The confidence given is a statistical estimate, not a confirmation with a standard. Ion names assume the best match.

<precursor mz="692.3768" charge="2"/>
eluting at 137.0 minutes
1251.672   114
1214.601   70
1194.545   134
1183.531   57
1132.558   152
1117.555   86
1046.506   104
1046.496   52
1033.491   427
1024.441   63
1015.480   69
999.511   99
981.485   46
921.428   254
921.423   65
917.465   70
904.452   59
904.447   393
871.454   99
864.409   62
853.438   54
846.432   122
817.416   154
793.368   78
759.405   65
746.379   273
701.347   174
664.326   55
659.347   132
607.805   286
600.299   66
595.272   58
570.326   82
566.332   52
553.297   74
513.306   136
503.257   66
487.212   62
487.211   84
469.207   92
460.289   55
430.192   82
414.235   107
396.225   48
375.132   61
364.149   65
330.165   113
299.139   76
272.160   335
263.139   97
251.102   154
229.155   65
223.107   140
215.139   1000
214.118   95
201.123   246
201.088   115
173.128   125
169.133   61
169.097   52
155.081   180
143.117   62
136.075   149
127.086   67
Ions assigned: a2+ 173.128, b2+ 201.123, y2+ 215.139, y3+ 272.160, b4-H2O+ 396.225, b4+ 414.235, b5+ 513.306, b6-NH3+ 553.297, b6+ 570.326, y8+ 701.347, y10-H2O+ 853.438, y10+ 871.454, b11+ 999.511
Proposed sequence: TVVNVGIGGSDLGPV
Match probability: 99%
Formula: C60H102N16O21
Intensity explained: 31%
Source protein: Glucose-6-phosphate isomerase (pgi, A0A857A934)
Protein's organism: Schaalia odontolytica
Precursor neutral mass: 1382.739 Da
Specificity: one end was not made by the enzyme

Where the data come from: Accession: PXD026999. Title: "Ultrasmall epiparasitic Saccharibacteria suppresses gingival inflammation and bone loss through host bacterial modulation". The sample was taken from Schaalia odontolytica. Experimental condition: material: cell wall; medium: brain heart infusion (BHI) broth; time: 24 h growth; extract: mutanolysin-released cell wall proteins. Digestion enzyme: trypsin. The spectra were recorded on Orbitrap Fusion.